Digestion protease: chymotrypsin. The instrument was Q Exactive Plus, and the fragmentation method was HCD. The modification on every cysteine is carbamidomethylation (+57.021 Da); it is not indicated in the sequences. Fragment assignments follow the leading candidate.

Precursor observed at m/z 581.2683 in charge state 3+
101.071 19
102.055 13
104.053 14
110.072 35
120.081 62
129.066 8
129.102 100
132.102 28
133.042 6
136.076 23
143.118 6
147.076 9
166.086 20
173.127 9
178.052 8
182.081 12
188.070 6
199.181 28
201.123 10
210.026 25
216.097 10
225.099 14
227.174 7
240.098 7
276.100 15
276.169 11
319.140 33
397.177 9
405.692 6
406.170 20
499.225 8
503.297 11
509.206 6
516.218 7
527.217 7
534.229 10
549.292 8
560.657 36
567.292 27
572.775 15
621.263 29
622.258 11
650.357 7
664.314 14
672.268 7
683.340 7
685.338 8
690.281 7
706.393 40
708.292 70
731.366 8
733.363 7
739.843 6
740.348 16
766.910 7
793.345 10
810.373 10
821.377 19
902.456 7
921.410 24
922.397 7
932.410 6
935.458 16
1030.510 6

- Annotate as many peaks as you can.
  182.081  y1 +Y
319.140  y2 +H
406.170  y3 +S
534.229  y4 +Q
621.263  y5 +S
708.292  y6 +S
821.377  y7 +L
276.169  b2 +FK
549.292  b4 +LC
664.314  b5 +D
793.345  b6 +E
397.177  b6²⁺
921.410  b7 +Q
516.218  y4-H2O
690.281  y6-H2O
932.410  y8-NH3
101.071  imm Q
102.055  imm E
110.072  imm H
120.081  imm F
133.042  imm C(cam)
136.076  imm Y

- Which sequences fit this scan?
  FKLCDEQLSSQSHY
ID confidence: very high, 99%

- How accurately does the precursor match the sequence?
  That is an error of +3.1 ppm, since the calculated m/z is 581.2665.

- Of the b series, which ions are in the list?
  b2, b4, b5, b6 and b7.

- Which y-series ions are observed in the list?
  y1, y2, y3, y4, y5, y6 and y7.

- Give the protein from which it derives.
  Cytoplasmic dynein 1 heavy chain 1 (DYNC1H1, Q14204), residues 2073 to 2086.